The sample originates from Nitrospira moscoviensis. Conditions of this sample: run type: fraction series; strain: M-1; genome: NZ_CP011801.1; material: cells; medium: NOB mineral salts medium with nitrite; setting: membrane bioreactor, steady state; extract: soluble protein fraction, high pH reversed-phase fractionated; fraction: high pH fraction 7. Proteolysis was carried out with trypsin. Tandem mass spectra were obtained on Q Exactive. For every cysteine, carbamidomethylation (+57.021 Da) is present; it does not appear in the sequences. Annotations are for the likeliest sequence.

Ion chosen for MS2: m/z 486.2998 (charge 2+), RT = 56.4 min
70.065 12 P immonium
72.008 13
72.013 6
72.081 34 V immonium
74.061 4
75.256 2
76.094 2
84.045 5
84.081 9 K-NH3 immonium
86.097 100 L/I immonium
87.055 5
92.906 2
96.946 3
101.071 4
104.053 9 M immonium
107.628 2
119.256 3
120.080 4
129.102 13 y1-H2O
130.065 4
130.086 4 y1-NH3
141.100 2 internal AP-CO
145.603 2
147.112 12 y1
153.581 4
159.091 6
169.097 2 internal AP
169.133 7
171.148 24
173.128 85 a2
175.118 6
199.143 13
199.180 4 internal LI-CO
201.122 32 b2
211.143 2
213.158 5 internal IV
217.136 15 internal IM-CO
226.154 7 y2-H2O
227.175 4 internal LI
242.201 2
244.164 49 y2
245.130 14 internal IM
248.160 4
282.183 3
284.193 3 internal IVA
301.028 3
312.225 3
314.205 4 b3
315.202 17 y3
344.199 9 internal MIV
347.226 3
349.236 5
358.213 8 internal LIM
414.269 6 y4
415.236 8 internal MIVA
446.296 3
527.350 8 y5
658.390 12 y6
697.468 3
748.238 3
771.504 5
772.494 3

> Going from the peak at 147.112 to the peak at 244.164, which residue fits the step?
Gap of 97.052 observed, consistent with residue mass 97.053 for proline (P).

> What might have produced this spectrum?
SLIMIVAPK 99%

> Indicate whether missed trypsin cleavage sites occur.
There are none.

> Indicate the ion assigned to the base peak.
At m/z 86.097 the ion is L/I immonium, which denotes the immonium ion of leucine or isoleucine.

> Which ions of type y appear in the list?
y1, y2, y3, y4, y5 and y6.